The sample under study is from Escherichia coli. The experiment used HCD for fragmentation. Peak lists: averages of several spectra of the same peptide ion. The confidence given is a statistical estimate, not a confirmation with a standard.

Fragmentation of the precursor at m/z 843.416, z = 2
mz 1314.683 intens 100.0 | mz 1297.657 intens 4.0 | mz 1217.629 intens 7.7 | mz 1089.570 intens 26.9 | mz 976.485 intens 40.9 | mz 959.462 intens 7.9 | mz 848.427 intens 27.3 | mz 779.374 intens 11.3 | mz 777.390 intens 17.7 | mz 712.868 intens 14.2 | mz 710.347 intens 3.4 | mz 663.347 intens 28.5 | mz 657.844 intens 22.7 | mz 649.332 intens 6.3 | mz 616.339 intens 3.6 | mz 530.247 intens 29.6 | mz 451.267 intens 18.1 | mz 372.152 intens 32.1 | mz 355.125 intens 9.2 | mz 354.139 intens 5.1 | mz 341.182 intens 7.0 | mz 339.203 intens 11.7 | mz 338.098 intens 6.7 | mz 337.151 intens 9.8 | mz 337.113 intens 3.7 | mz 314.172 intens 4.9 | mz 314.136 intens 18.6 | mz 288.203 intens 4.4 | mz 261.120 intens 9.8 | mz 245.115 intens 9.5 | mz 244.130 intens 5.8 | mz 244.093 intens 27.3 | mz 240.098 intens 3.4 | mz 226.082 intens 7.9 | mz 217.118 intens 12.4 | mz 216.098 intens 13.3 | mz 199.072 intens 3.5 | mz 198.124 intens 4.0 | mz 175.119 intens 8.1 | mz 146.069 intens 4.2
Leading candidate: NEQPQIQANPDYLR
Confidence: 0.99
Next best: n/a
Mods: none
Molecular formula: C72H112N22O25
Intensity explained: 75%
Backbone bonds with an ion: 11 of 13
Peak labels:
1314.683 y11
976.485 y8
372.152 b3
663.347 y5
244.093 b2
848.427 y7
1089.570 y9
657.844 y11++
451.267 y3
777.390 y6
712.868 y12-H2O++
216.098 a2
339.203 int PQI
355.125 b3-NH3
175.119 y1
959.462 y8-NH3
226.082 b2-H2O
1217.629 y10
649.332 y11-NH3++
354.139 b3-H2O
288.203 y2
1297.657 y11-NH3
710.347 b6